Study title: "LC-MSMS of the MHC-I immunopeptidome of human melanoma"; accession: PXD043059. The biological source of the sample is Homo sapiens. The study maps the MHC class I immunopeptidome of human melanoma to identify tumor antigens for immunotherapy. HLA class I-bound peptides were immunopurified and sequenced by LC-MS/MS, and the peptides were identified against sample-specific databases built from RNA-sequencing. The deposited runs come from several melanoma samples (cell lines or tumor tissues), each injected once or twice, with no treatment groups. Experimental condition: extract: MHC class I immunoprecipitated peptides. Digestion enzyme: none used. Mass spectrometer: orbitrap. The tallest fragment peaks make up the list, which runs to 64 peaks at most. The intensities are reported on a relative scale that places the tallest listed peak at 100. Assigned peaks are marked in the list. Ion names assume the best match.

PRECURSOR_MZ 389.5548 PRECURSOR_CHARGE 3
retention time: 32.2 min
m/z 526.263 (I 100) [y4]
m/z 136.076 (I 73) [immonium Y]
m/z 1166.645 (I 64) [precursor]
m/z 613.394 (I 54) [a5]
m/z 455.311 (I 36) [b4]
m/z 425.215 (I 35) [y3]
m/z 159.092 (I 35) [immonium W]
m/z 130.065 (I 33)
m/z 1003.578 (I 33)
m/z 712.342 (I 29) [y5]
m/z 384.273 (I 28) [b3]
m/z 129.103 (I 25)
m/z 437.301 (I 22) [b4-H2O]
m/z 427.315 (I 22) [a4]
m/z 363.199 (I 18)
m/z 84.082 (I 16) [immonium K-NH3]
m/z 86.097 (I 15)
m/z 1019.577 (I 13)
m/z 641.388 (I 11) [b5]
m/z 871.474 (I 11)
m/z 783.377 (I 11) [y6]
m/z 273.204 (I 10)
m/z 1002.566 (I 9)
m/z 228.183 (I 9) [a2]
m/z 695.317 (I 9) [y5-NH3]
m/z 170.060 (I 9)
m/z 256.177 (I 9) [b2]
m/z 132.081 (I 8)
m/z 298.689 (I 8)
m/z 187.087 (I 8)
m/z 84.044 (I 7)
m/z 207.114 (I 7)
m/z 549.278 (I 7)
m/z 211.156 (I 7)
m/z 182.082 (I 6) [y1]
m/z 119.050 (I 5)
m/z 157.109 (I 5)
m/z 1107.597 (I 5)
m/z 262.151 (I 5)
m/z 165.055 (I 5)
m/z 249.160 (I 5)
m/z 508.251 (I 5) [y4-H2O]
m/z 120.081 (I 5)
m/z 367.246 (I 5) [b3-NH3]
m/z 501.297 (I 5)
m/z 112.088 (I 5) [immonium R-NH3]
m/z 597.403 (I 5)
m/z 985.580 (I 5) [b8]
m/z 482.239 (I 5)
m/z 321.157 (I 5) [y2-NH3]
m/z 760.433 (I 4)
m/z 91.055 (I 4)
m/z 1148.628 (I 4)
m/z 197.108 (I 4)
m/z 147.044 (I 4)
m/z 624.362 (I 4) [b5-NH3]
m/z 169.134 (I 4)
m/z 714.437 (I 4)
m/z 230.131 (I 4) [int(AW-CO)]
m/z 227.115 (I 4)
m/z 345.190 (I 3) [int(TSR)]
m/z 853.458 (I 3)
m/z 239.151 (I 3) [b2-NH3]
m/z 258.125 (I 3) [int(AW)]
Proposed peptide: RVKAWTSRY
Probability correct: 99%
Formula: C53H83N17O13; Calculated monoisotopic mass: 1165.6356 Da; Precursor mass error: +5.9 ppm; Matched intensity: 66%; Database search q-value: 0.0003; Protein: Nurim (NRM, Q8IXM6); Residues: 84-92; Measured neutral mass: 1165.643 Da; Order not fixed by the main ion series: R1-V2, S7-R8